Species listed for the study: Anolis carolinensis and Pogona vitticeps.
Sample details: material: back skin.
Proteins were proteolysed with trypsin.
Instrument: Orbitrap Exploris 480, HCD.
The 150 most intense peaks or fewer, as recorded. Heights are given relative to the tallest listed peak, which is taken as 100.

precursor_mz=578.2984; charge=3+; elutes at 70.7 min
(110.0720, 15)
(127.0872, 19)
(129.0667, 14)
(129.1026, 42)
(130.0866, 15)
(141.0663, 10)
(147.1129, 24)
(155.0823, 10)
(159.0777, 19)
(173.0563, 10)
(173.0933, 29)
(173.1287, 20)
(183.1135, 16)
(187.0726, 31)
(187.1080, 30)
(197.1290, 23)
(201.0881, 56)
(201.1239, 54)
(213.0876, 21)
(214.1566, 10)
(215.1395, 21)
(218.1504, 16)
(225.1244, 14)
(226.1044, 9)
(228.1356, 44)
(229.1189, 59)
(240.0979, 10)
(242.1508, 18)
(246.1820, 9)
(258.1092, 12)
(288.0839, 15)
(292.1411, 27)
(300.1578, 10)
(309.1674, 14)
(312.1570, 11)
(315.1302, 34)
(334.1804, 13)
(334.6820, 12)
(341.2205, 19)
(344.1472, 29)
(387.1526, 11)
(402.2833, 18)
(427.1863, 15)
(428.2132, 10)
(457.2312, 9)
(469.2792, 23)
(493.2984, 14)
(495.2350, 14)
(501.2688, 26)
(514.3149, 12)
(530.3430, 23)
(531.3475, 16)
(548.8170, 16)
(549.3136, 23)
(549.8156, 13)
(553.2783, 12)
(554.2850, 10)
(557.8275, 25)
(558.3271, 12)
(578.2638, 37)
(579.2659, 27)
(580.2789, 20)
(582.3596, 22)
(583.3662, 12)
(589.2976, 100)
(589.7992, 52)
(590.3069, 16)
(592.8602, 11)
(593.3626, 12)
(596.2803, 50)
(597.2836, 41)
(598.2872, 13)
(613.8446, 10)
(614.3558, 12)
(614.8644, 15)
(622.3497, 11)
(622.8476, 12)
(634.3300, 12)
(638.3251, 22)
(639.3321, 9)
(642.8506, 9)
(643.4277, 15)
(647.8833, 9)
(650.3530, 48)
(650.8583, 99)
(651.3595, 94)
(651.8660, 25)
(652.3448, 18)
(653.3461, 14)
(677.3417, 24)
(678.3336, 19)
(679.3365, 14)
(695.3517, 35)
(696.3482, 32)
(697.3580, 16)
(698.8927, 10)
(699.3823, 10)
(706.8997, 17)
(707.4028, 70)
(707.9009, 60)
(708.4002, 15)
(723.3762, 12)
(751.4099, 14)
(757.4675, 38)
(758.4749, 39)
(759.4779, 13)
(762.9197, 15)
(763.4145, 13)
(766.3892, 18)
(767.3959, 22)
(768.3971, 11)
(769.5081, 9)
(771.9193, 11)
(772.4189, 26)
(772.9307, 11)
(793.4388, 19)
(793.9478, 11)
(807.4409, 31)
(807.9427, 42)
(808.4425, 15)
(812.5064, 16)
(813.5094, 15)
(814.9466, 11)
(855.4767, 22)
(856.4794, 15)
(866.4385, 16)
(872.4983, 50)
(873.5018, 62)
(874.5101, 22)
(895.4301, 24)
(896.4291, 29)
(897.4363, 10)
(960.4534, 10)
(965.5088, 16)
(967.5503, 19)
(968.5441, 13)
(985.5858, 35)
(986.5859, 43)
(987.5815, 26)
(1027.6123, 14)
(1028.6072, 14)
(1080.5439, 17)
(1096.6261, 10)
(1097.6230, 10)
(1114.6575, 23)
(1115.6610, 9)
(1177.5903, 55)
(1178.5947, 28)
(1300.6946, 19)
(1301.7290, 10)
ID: LDIDVPDVDLHGPEAK, very strong, 99%
Mass error: +3.1 ppm
Intensity explained: 17%
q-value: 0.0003
Source protein: Neuroblast differentiation-associated protein AHNAK (AHNAK, A0ABM5F573)
Location: 3449-3464
Protein's organism: Pogona vitticeps
Precursor neutral mass: 1731.873 Da
Fragment annotation:
m/z 110.0720: imm(H)
m/z 129.1026: y1-H2O
m/z 130.0866: y1-NH3
m/z 147.1129: y1
m/z 201.1239: a2
m/z 218.1504: y2
m/z 229.1189: b2
m/z 457.2312: b4
m/z 501.2688: y5
m/z 589.2976: y11^2
m/z 589.7992: y11^2 M+1
m/z 638.3251: y6
m/z 639.3321: y6 M+1
m/z 751.4099: y7
m/z 866.4385: y8
m/z 965.5088: y9
m/z 1080.5439: y10
m/z 1177.5903: y11
m/z 1178.5947: y11 M+1